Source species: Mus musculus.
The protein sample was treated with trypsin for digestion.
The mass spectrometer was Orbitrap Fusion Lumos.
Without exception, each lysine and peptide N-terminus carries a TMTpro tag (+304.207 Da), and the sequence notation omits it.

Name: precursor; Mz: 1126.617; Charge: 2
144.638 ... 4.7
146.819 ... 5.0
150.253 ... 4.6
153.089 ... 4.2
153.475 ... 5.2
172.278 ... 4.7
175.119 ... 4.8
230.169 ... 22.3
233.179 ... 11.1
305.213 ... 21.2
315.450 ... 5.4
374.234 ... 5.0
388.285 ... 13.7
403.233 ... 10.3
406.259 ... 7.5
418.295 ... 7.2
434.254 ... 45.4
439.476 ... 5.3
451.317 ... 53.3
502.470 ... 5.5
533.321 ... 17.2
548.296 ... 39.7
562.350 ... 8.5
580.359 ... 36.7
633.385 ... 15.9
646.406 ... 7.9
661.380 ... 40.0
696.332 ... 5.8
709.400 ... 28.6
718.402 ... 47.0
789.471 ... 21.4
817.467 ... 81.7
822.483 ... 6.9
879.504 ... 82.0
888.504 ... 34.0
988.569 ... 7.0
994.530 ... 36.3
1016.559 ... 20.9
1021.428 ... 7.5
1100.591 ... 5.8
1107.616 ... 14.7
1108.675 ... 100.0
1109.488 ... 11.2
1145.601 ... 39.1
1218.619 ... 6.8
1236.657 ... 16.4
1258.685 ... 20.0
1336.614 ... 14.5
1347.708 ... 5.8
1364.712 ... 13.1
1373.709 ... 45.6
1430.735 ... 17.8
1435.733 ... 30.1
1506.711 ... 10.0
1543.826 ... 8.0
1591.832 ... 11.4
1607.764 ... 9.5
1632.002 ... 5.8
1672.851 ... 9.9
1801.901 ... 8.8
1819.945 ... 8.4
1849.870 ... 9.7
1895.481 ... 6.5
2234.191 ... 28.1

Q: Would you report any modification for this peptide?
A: No modification to report.

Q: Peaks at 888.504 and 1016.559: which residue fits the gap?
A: The spacing comes out at 128.055. That corresponds to glutamine (Q), residue mass 128.059.

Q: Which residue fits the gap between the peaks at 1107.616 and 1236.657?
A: The observed gap, 129.041, agrees with the residue mass of glutamate (E), 129.043.

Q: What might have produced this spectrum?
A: ENLGVAQEIDGLEEK
How sure: secure
Alternatives: n/a

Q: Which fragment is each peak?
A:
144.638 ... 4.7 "?"
146.819 ... 5.0 "?"
150.253 ... 4.6 "?"
153.089 ... 4.2 "?"
153.475 ... 5.2 "?"
172.278 ... 4.7 "?"
175.119 ... 4.8 "?"
230.169 ... 22.3 "?"
233.179 ... 11.1 "?"
305.213 ... 21.2 "cleaved tag"
315.450 ... 5.4 "?"
374.234 ... 5.0 "?"
388.285 ... 13.7 "?"
403.233 ... 10.3 "?"
406.259 ... 7.5 "a1"
418.295 ... 7.2 "?"
434.254 ... 45.4 "b1"
439.476 ... 5.3 "?"
451.317 ... 53.3 "y1"
502.470 ... 5.5 "?"
533.321 ... 17.2 "?"
548.296 ... 39.7 "b2"
562.350 ... 8.5 "y2-H2O"
580.359 ... 36.7 "y2"
633.385 ... 15.9 "a3"
646.406 ... 7.9 "?"
661.380 ... 40.0 "b3"
696.332 ... 5.8 "?"
709.400 ... 28.6 "y3"
718.402 ... 47.0 "b4"
789.471 ... 21.4 "a5"
817.467 ... 81.7 "b5"
822.483 ... 6.9 "y4"
879.504 ... 82.0 "y5"
888.504 ... 34.0 "b6"
988.569 ... 7.0 "a7"
994.530 ... 36.3 "y6"
1016.559 ... 20.9 "b7"
1021.428 ... 7.5 "?"
1100.591 ... 5.8 "?"
1107.616 ... 14.7 "y7"
1108.675 ... 100.0 "?"
1109.488 ... 11.2 "?"
1145.601 ... 39.1 "b8"
1218.619 ... 6.8 "?"
1236.657 ... 16.4 "y8"
1258.685 ... 20.0 "b9"
1336.614 ... 14.5 "?"
1347.708 ... 5.8 "?"
1364.712 ... 13.1 "y9"
1373.709 ... 45.6 "b10"
1430.735 ... 17.8 "b11"
1435.733 ... 30.1 "?"
1506.711 ... 10.0 "?"
1543.826 ... 8.0 "b12"
1591.832 ... 11.4 "y12"
1607.764 ... 9.5 "?"
1632.002 ... 5.8 "?"
1672.851 ... 9.9 "b13"
1801.901 ... 8.8 "b14"
1819.945 ... 8.4 "?"
1849.870 ... 9.7 "?"
1895.481 ... 6.5 "?"
2234.191 ... 28.1 "?"

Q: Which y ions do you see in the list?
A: y1, y2, y3, y4, y5, y6, y7, y8, y9 and y12.